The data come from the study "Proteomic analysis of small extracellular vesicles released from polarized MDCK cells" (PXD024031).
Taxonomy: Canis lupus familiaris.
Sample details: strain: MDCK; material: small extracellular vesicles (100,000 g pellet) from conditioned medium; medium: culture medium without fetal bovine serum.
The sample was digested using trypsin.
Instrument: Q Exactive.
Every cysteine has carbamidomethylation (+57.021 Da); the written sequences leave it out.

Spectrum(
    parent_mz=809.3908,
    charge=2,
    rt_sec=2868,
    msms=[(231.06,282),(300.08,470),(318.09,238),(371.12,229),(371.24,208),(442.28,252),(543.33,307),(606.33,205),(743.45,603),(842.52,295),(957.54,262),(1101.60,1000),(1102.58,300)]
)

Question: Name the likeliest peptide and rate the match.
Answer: DDSAQGSDVSLTAPRV
Reliability: confident, 99%

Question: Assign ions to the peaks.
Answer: 1101.60 [y11]; 743.45 [y7]; 300.08 [b3-H2O]; 543.33 [y5]; 842.52 [y8]; 231.06 [b2]; 957.54 [y9]; 442.28 [y4]; 318.09 [b3]; 371.12 [b4-H2O]; 371.24 [y3]; 606.33 [y12-H2O^2+]

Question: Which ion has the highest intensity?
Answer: m/z 1101.60, ion y11, the last 11 residues (GSDVSLTAPRV), charge 1+.